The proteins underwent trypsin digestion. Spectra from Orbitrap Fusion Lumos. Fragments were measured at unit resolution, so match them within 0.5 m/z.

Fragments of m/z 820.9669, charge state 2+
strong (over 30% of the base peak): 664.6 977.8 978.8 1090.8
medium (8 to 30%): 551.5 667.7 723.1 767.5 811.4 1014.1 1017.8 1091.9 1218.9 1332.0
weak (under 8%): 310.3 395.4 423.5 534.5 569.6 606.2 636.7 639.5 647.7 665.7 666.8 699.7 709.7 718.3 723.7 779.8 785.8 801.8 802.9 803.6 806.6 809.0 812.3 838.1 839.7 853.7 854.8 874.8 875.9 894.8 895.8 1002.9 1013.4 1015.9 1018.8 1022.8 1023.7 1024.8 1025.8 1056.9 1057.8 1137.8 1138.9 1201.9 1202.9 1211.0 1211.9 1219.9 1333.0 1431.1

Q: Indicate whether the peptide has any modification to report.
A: No, nothing to report.

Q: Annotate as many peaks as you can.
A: y5 = 639.5 | y7 = 767.5 | y9 = 977.8 | y10 = 1090.8 | y11 = 1218.9 | y12 = 1332.0 | y13 = 1431.1 | b4 = 423.5 | b5 = 551.5 | b6 = 664.6 | b8 = 874.8 | b10 = 1002.9 | b5-NH3 = 534.5 | b6-NH3 = 647.7 | a6 = 636.7 | b6 iso1 = 665.7 | y9 iso1 = 978.8 | y10 iso1 = 1091.9 | y11 iso1 = 1219.9 | y12 iso1 = 1333.0

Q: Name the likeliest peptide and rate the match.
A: PLVLQLPIGAEDTFK
Probability: 99%
Not ruled out: -

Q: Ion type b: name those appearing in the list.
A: b4, b5, b6, b8 and b10.

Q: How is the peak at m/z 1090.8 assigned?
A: Identity of m/z 1090.8: y10 - the last 10 residues (LPIGAEDTFK), charge 1+.